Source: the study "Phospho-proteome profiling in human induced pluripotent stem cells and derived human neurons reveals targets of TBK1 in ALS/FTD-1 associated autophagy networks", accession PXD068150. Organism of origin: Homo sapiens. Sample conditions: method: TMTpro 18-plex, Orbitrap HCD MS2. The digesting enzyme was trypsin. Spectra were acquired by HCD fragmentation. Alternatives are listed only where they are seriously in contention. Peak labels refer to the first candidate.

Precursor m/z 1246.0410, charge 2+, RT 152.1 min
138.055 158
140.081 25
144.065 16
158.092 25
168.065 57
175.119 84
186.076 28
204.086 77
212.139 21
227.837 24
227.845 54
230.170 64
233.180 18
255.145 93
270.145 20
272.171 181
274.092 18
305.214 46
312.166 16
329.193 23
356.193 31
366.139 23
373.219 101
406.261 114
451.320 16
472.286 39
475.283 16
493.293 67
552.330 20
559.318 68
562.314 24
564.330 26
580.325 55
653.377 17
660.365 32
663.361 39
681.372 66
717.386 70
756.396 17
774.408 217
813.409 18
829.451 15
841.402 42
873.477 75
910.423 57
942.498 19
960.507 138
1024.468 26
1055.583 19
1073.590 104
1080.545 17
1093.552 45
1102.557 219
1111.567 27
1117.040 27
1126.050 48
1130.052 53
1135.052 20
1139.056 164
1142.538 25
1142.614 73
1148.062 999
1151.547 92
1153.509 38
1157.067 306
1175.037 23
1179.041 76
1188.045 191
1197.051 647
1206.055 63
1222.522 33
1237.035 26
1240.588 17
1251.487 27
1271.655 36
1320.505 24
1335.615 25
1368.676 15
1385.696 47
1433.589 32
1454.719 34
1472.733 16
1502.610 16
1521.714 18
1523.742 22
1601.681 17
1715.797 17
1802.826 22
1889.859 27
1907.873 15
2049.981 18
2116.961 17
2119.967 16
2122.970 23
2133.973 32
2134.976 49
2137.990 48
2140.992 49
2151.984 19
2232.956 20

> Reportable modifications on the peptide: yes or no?
Yes. The peptide carries the following: a TMTpro tag on the N-terminus, carbamidomethylation on C5, phosphorylation on S6 and phosphorylation on S9.

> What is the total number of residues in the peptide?
Length: 20 residues.

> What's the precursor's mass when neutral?
Multiplying (m/z − 1.00728) by 2 gives a neutral mass of 2490.067 Da.

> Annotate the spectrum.
175.119  y1
272.171  y2
373.219  y3
472.286  y4
559.318  y5
660.365  y6
717.386  y7
774.408  y8
873.477  y9
960.507  y10
1073.590  y11
1240.588  y12
406.261  b1
493.293  b2
580.325  b3
681.372  b4
841.402  b5
1251.487  b8
158.092  y1-NH3
255.145  y2-NH3
356.193  y3-NH3
756.396  y8-H2O
942.498  y10-H2O
1055.583  y11-H2O
1142.614  y12-H3PO4
1271.655  y13-H3PO4
1385.696  y14-H3PO4
475.283  b2-H2O
562.314  b3-H2O
663.361  b4-H2O
910.423  b6-H3PO4
1024.468  b7-H3PO4
1153.509  b8-H3PO4
1320.505  b9-H3PO4
1433.589  b10-H3PO4
552.330  a3
653.377  a4
813.409  a5
1197.051  precursor-H3PO4++
1237.035  precursor-H2O++
305.214  intact tag

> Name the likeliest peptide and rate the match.
(tmtpro)-TSSTC(cam)S(ph)NES(ph)LSVGGTSVTPR (confidence 0.98)